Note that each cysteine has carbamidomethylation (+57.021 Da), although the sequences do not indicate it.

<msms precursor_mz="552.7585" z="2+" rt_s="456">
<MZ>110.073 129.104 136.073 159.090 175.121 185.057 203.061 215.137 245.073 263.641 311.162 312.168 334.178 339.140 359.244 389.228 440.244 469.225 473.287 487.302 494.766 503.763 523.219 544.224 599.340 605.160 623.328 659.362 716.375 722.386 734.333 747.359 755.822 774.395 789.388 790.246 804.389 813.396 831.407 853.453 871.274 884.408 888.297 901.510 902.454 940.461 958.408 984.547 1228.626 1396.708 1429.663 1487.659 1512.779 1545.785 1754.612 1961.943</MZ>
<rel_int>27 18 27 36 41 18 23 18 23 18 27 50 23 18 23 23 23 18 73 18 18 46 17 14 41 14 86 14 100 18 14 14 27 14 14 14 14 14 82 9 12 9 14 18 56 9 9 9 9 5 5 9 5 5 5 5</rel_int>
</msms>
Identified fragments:
imm W: 159.090
y1: 175.121
b2-H2O: 185.057
y3: 359.244
y4: 473.287
y5: 659.362
y6: 716.375
y7-H2O: 813.396
y7: 831.407
y8: 902.454
Match: DSADGWNAIR - 99%
Modified residues: none; Precursor error: +2.6 ppm; Share of listed intensity explained: 35%; Backbone bonds with an ion: 7 of 9

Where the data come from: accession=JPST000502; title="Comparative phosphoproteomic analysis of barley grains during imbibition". Conditions of this sample: organism: Hordeum vulgare; strain: Golden Promise; material: embryo; extract: phosphopeptide enrichment (HAMMOC, titania). Peptides were produced with trypsin as the protease. Source instrument: TripleTOF 5600.